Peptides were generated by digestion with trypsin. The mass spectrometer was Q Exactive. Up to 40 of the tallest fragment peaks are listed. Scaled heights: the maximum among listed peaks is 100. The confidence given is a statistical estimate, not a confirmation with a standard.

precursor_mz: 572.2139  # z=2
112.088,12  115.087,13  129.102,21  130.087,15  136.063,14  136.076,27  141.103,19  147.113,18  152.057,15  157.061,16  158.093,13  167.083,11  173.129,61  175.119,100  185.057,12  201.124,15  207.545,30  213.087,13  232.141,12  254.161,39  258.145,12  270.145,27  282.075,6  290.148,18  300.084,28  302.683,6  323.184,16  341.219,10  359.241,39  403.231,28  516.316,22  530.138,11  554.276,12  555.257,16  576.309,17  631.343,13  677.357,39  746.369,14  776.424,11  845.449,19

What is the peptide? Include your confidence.
S(+79.97)DDDDIIDR [99%]

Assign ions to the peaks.
y1+ = 175.119, y2+ = 290.148, y3+ = 403.231, y4+ = 516.316, y5+ = 631.343, y6+ = 746.369, y1-NH3+ = 158.093, b2-H3PO4+ = 185.057, b3-H3PO4+ = 300.084, b5-H3PO4+ = 530.138, immonium R-NH3 = 112.088